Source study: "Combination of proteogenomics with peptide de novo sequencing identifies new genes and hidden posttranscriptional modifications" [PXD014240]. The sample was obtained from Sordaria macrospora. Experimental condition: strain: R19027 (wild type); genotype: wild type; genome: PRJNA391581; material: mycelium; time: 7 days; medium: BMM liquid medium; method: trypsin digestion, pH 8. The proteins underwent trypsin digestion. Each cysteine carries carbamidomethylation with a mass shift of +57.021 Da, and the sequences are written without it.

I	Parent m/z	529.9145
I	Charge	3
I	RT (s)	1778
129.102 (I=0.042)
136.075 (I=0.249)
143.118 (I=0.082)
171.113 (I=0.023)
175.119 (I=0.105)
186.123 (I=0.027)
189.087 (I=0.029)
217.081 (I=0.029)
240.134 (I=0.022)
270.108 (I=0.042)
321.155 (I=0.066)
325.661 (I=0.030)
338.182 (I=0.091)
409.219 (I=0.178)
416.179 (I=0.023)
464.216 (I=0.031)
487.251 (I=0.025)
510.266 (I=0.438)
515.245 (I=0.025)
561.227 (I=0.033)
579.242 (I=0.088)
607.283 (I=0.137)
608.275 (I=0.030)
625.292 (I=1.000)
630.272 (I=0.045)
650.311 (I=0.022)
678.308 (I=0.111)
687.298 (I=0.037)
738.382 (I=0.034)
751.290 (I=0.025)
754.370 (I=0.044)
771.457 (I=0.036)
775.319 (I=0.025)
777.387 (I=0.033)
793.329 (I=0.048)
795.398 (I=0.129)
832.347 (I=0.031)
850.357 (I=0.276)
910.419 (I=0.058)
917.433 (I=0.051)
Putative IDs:
* YGKDDVDGIDTAYR [99%]
Elemental formula: C68H102N18O26; Theoretical neutral mass: 1586.7213 Da; Matched intensity: 88%; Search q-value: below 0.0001; Species: Sordaria macrospora; Precursor neutral mass: 1586.722 Da
Assignments: 136.075 -> Imm-Y | 143.118 -> int GI-CO | 171.113 -> int GI | 175.119 -> y1 | 186.123 -> int GK | 189.087 -> int DT-CO | 217.081 -> int DT | 321.155 -> y2-NH3 | 338.182 -> y2 | 409.219 -> y3 | 416.179 -> int GKDD | 464.216 -> b4 | 510.266 -> y4 | 561.227 -> b5-H2O | 579.242 -> b5 | 607.283 -> y5-H2O | 625.292 -> y5 | 650.311 -> a6 | 678.308 -> b6 | 738.382 -> y6 | 775.319 -> b7-H2O | 777.387 -> y7-H2O | 793.329 -> b7 | 795.398 -> y7 | 832.347 -> b8-H2O | 850.357 -> b8 | 910.419 -> y8